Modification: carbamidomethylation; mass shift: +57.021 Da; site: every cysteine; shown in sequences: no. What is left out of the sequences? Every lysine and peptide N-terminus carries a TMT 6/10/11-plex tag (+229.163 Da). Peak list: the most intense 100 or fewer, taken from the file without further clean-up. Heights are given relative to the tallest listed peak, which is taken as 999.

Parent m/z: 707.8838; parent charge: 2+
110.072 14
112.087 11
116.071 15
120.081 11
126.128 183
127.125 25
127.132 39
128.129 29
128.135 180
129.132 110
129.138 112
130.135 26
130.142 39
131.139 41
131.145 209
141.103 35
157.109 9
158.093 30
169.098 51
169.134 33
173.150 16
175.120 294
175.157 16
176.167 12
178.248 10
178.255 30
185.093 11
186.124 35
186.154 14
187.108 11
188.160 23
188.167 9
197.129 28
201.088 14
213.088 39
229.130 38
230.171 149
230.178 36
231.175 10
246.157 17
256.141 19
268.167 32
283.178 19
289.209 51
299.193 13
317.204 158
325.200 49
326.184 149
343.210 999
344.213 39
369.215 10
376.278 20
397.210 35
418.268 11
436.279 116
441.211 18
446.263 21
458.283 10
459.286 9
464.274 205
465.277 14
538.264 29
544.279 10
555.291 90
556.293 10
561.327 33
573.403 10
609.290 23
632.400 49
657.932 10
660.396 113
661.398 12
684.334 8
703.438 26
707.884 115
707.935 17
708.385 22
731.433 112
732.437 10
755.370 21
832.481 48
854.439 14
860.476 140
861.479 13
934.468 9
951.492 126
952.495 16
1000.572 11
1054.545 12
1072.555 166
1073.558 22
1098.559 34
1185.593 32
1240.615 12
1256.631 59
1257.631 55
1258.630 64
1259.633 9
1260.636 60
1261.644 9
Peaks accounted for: 175.120 (y1), 246.157 (y2), 343.210 (y3), 555.291 (y5), 684.334 (y6), 755.370 (y7), 854.439 (y8), 951.492 (y9), 1098.559 (y10), 317.204 (b1), 464.274 (b2), 561.327 (b3), 660.396 (b4), 731.433 (b5), 860.476 (b6), 1072.555 (b8), 157.109 (y1-H2O), 158.093 (y1-NH3), 229.130 (y2-NH3), 325.200 (y3-H2O), 326.184 (y3-NH3), 441.211 (y4-NH3), 538.264 (y5-NH3), 934.468 (y9-NH3), 446.263 (b2-H2O), 1054.545 (b8-H2O), 289.209 (a1), 436.279 (a2), 632.400 (a4), 703.438 (a5), 832.481 (a6), 707.884 (p++), 141.103 (int PA-CO), 169.098 (int PA), 169.134 (int PV-CO), 185.093 (int PD-CO), 197.129 (int PV), 201.088 (int AE), 213.088 (int PD), 268.167 (int PVA), 397.210 (int PVAE), 609.290 (int PVAEPD), 112.087 (immonium R-NH3), 120.081 (immonium F), 230.171 (tag ion), 126.128 (reporter ion), 127.125 (reporter ion), 127.132 (reporter ion), 128.129 (reporter ion), 128.135 (reporter ion), 129.132 (reporter ion), 129.138 (reporter ion), 130.135 (reporter ion), 130.142 (reporter ion), 131.139 (reporter ion), 131.145 (reporter ion), 231.175 (tag ion iso1), 344.213 (y3 iso1), 465.277 (b2 iso1), 556.293 (y5 iso1), 661.398 (b4 iso1), 708.385 (p++ iso1), 732.437 (b5 iso1), 861.479 (b6 iso1), 952.495 (y9 iso1), 1073.558 (b8 iso1)
Proposed peptide: SFPVAEPDPAR (confident, 99%)
Mods: only the fixed ones; Molecular formula: C61[13C]4H100N15[15N]O19; Theoretical neutral mass: 1413.7455 Da; Explained intensity: 87%; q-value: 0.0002; From protein: Electron transfer flavoprotein alpha/beta-subunit (Dhaf_2861, B8FXG5); Organism: Desulfitobacterium hafniense; Precursor neutral mass: 1413.753 Da; Residues the ladder does not order: P7-D8

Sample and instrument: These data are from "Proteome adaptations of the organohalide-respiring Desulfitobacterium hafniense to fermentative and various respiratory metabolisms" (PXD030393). The sample originates from Desulfitobacterium hafniense DCB-2. Sample details: strain: DCB-2; material: cells; extract: OFF-Gel peptide fraction; fraction: 02. The protease here was trypsin. Which instrument and fragmentation? Orbitrap Fusion Lumos and HCD.